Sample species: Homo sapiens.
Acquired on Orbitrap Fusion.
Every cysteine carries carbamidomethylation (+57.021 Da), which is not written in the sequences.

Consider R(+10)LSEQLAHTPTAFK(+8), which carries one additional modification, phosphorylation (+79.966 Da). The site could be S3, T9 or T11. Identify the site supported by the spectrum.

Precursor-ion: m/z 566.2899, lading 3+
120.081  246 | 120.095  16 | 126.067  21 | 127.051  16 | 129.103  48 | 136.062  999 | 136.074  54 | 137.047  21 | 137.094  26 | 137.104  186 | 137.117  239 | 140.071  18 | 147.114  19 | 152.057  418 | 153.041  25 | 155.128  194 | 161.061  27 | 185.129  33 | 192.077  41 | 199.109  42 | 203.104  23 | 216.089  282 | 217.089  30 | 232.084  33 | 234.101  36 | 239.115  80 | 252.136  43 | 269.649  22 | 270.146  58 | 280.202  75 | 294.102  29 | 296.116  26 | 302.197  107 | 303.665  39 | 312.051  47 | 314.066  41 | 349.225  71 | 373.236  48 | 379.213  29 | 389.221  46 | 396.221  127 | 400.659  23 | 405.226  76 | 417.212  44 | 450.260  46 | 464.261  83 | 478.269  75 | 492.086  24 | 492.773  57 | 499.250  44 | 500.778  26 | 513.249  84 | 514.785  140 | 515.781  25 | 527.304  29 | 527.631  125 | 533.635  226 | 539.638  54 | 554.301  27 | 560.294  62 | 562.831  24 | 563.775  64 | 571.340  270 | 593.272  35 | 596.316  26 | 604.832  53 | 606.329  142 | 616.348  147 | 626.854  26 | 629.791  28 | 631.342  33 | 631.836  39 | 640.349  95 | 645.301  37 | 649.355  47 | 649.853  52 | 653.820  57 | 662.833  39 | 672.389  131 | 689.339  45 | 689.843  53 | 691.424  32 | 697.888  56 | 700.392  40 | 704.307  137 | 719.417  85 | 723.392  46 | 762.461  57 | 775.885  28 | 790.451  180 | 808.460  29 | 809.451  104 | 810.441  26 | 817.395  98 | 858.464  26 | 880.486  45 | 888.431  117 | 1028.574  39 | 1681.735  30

R(+10)LS(ph)EQLAHTPTAFK(+8), modified at S3. Supporting ion data: y(6) at 672.389, b(5) at 704.307 and b(7) at 888.431. Fit: S3, not T9. When tested against y(5) at 571.340, y(6) at 672.389 and b(5) at 704.307, the placement at S3 holds and the placement at T11 does not.

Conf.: 99%
Ion assignments: y(1) (155.128), y(2) (302.197), y(3) (373.236), y(5) (571.340), y(6) (672.389), y(7) (809.451), y(7)^2 (405.226), y(8) (880.486), b(2) (280.202), b(5) (704.307), b(6) (817.395), b(7) (888.431), b(8)^2 (513.249), b(9)^2 (563.775), b(11)^2 (662.833), y(1)-H2O (137.117), y(7)-H2O^2 (396.221), b(3)-H3PO4 (349.225), b(4)-H3PO4 (478.269), b(5)-H3PO4 (606.329), b(5)-H3PO4^2 (303.665), b(6)-H3PO4 (719.417), b(7)-H3PO4 (790.451), b(8)-H3PO4^2 (464.261), b(9)-H3PO4 (1028.574), b(9)-H3PO4^2 (514.785), b(11)-H2O^2 (653.820), b(12)-H3PO4^2 (649.355), b(12)-H2O^2 (689.339), p-H3PO4^3 (533.635), p-H2O^3 (560.294), int(LA) (185.129), int(TP) (199.109), int(HT) (239.115), int(PTA-H2O) (252.136), int(PTA) (270.146), int(PTAF) (417.212), imm. F (120.081), b(12)-H3PO4^2+i (649.853), b(12)-H2O^2+i (689.843), y(7)+i (810.441)